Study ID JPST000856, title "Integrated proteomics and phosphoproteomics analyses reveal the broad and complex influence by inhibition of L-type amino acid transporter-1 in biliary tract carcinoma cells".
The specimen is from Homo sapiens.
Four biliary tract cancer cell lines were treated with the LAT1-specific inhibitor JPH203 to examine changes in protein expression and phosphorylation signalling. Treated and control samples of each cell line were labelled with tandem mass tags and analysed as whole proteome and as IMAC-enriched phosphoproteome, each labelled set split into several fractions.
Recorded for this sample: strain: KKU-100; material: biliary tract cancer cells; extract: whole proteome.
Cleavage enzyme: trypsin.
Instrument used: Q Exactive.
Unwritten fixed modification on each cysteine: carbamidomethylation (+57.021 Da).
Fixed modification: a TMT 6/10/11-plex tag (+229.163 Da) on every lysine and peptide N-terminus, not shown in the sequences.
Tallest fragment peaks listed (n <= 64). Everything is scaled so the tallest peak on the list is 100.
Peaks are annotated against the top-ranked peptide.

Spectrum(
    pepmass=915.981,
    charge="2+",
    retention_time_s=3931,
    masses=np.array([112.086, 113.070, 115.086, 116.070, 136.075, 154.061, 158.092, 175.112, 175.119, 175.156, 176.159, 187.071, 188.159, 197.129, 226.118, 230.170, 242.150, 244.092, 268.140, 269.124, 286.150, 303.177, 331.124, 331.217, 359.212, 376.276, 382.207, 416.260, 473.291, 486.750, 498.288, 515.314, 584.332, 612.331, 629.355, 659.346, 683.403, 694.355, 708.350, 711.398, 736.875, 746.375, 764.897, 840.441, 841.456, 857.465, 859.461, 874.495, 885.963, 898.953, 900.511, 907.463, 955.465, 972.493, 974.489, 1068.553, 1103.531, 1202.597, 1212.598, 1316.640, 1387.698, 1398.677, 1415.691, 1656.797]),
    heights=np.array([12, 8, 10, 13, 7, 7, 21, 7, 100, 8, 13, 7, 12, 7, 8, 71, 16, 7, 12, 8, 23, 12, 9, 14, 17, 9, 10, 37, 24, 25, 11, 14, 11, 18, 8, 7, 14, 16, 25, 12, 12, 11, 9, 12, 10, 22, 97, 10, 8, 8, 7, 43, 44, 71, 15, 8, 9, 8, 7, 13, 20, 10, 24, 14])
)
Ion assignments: [(175.119, "y1"), (859.461, "y8"), (230.170, "whole tag"), (972.493, "b6"), (955.465, "b6-NH3"), (907.463, "prec-NH3++"), (416.260, "y3"), (708.350, "b11++"), (1415.691, "b11"), (286.150, "y2-NH3"), (857.465, "b5"), (158.092, "y1-NH3"), (1387.698, "a11"), (612.331, "b3-NH3"), (359.212, "b1"), (242.150, "int(LQ)"), (974.489, "y9"), (331.217, "a1"), (515.314, "b2"), (1316.640, "y12"), (112.086, "immonium R-NH3"), (840.441, "b5-NH3"), (711.398, "b4-NH3"), (736.875, "y13++"), (303.177, "y2"), (498.288, "b2-NH3"), (746.375, "y7"), (1398.677, "b11-NH3"), (841.456, "y8-H2O"), (1103.531, "y10"), (764.897, "b12++"), (331.124, "int(SGGE)"), (629.355, "b3"), (1068.553, "b7-NH3"), (1202.597, "y11"), (659.346, "y6"), (244.092, "int(GGE)"), (187.071, "int(GE)"), (1212.598, "b9-NH3")]
Top hit: ERNVEDLSGGELQR
How sure: very strong, 99%
Elemental formula: C72[13C]4H128N23[15N]O28
Calculated monoisotopic mass: 1829.9434 Da
Backbone bonds with an ion: 11 of 13
Neutral mass: 1829.947 Da
Stretches of unproven order: G9-E11